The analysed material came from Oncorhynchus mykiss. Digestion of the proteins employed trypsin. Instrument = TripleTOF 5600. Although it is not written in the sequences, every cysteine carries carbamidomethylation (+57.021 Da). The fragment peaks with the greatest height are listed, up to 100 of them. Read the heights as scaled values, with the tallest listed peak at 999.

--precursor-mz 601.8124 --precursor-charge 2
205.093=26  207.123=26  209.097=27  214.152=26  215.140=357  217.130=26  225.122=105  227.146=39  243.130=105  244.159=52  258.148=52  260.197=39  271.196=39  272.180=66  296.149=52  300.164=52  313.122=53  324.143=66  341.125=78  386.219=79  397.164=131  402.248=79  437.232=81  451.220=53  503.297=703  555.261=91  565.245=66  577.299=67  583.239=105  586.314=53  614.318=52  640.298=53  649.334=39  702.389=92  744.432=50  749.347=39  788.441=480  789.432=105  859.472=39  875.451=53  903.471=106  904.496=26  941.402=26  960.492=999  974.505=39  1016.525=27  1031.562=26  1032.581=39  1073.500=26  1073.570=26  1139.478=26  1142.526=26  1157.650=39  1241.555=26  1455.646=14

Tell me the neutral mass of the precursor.
1201.610 Da, where the mass equals 2 times (m/z − 1.00728).

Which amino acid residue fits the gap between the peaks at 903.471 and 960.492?
Delta = 57.021; match: glycine (G) (residue mass 57.021).

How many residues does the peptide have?
10 amino acid residues.

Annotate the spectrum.
y8 (960.492); y4 (503.297); y6 (788.441); a2 (215.140); b4-H2O (397.164); y7 (903.471); b2-H2O (225.122); b2 (243.130); y3 (402.248); y9 (1073.570)

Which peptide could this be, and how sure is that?
* ELGDWVTNLR (prob. 99%)

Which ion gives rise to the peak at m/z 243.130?
The peak at m/z 243.130 is b2: the first 2 residues (EL), charge 1+.

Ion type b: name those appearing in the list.
b2.

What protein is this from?
Ferritin (GSONMT00072030001, A0A060WHZ7), residues 229 to 238; number of other genes with the same peptide: 4.

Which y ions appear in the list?
y3, y4, y6, y7, y8 and y9.